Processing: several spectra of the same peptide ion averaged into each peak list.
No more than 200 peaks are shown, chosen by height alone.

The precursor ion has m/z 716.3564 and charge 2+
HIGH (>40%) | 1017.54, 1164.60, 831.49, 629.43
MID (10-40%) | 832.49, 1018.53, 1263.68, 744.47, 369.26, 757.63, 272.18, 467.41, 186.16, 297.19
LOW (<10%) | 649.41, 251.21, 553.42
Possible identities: {"APVFWSDYPPPR": "99%"}
Modifications: none | Share of listed intensity explained: 88% | Cleavages seen: 8 of 11 | Order not shown by the fragments: A1-P2, Y8-P9, P11-R12
Fragment ions:
272.18: y2 +PR
369.26: y3 +P
629.43: y5 +YP
744.47: y6 +D
831.49: y7 +S
1017.54: y8 +W
1164.60: y9 +F
1263.68: y10 +V
251.21: b3-NH3
832.49: y7 isotope
1018.53: y8 isotope

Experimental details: The origin of the sample is Zea mays. The method of fragmentation was HCD. The fragment scans are low resolution (about ±0.5 m/z).